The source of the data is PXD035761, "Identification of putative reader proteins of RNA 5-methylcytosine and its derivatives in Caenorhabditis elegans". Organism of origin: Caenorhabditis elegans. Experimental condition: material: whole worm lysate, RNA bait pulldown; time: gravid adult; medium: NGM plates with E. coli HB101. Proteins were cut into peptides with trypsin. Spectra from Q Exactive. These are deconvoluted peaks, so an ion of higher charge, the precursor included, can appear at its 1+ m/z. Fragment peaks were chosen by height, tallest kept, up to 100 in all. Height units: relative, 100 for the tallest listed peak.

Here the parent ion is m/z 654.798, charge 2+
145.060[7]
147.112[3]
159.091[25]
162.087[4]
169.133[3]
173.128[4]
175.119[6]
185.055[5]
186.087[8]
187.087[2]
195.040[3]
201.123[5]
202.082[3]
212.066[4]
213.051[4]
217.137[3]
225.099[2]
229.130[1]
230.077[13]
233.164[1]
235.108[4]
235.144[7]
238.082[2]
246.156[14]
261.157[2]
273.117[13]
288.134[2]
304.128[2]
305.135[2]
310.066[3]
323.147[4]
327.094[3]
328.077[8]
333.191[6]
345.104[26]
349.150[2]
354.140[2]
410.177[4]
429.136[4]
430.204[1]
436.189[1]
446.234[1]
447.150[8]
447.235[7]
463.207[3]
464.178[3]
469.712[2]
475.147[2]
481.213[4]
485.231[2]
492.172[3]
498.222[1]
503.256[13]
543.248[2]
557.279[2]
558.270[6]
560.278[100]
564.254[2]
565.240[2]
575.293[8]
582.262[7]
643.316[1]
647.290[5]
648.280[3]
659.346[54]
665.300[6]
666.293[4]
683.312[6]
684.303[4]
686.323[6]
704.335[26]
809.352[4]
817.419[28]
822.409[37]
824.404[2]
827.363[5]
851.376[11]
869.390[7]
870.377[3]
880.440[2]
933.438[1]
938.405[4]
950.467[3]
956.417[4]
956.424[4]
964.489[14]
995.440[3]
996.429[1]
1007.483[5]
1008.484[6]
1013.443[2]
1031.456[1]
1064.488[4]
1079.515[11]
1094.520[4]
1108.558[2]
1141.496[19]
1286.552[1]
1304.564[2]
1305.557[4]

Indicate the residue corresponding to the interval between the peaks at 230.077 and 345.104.
The separation is 115.027, consistent with aspartate (D) at residue mass 115.027.

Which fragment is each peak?
* 147.112 = y1+
* 333.191 = y2+
* 447.235 = y3+
* 575.293 = y4+
* 704.335 = y5+
* 817.419 = y6+
* 964.489 = y7+
* 1079.515 = y8+
* 230.077 = b2+
* 345.104 = b3+
* 492.172 = b4+
* 430.204 = y3-NH3+
* 557.279 = y4-H2O+
* 558.270 = y4-NH3+
* 686.323 = y5-H2O+
* 212.066 = b2-H2O+
* 213.051 = b2-NH3+
* 327.094 = b3-H2O+
* 328.077 = b3-NH3+
* 475.147 = b4-NH3+
* 202.082 = a2+
* 464.178 = a4+
* 159.091 = imm. W

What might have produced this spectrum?
DNDFLEQNWK 0.99

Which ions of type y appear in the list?
y1, y2, y3, y4, y5, y6, y7 and y8.

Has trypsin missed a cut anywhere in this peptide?
Missed sites: 0.

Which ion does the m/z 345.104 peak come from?
The ion b3+ accounts for m/z 345.104: the first 3 residues (DND), charge 1+.